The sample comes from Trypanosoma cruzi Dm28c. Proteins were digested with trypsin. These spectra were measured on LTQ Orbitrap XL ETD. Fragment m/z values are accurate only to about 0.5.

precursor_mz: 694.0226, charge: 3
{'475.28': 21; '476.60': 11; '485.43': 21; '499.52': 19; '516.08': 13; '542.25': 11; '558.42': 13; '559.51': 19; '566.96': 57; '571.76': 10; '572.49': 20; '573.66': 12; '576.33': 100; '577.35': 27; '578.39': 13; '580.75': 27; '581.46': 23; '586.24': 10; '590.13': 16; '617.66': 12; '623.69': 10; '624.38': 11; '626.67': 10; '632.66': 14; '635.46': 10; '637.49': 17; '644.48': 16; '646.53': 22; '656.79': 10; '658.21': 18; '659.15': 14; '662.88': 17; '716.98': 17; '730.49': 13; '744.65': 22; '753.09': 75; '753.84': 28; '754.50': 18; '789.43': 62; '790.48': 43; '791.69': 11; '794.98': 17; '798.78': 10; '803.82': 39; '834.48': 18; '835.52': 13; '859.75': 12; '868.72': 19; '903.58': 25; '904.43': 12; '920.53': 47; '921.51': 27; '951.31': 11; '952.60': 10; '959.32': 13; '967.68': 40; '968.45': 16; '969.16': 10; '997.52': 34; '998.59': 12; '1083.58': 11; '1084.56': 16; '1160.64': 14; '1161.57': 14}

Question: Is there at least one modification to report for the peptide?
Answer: No, there is none to report.

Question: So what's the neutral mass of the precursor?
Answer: Neutral mass: 2079.046 Da; formula: (m/z − 1.00728) × 3.

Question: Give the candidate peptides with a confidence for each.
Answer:
1) LTLHGLAQYYMNVTEAQK (0.99)

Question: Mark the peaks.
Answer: 475.28 = y4 | 576.33 = y5 | 789.43 = y7 | 920.53 = y8 | 1083.58 = y9 | 542.25 = y9++ | 635.46 = b6 | 834.48 = b8 | 997.52 = b9 | 499.52 = b9++ | 1160.64 = b10 | 580.75 = b10++ | 646.53 = b11++ | 753.09 = b13++ | 803.82 = b14++ | 903.58 = b16++ | 967.68 = b17++ | 577.35 = y5 isotope | 921.51 = y8 isotope | 998.59 = b9 isotope

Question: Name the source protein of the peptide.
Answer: RNA helicase (TCDM_04204, V5B1V6), residues 253 to 270.

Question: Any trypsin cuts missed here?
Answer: None.

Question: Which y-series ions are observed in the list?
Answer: y4, y5, y7, y8 and y9.